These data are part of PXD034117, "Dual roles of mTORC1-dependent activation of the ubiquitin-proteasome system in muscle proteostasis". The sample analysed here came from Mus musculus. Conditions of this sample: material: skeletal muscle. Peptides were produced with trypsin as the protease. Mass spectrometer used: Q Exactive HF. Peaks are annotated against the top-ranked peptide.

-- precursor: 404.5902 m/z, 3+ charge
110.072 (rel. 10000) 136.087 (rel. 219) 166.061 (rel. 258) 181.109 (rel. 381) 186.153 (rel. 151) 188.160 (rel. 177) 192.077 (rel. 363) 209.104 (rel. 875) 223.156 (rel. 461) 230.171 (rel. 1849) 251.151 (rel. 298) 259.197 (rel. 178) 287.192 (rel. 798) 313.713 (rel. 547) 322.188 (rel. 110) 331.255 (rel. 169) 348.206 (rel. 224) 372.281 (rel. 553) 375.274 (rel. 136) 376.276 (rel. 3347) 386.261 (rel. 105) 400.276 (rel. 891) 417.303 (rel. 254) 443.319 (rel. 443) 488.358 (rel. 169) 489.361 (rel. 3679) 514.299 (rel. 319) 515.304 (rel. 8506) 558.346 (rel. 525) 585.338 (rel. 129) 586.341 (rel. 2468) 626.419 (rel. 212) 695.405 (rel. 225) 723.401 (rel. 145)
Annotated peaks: {"y1 +K[TMT6plex]": 376.276, "y2 +L": 489.361, "y3 +H": 626.419, "y3^2+": 313.713, "b1 +[TMT6plex]-G": 287.192, "b2 +L": 400.276, "b3 +D": 515.304, "b4 +A": 586.341, "b5 +H": 723.401, "a1": 259.197, "a2": 372.281, "a4": 558.346, "a5": 695.405, "internal AH-CO": 181.109, "internal AH": 209.104, "internal HL-CO": 223.156, "internal HL": 251.151, "internal AHL": 322.188, "imm(H)": 110.072, "cleaved tag": 230.171}
Match: [TMT6plex]-GLDAHLK[TMT6plex]
Match probability: 99%
Modified residues: a TMT 6/10/11-plex tag on the N-terminus and a TMT 6/10/11-plex tag on K7
Elemental formula: C49[13C]8H96N12[15N]2O14
Calculated mass: 1210.7440 Da
Cleavages seen: 6 of 6
Source protein: Spectrin beta chain, erythrocytic (Sptb, P15508)
Location: 680-686
Species: Mus musculus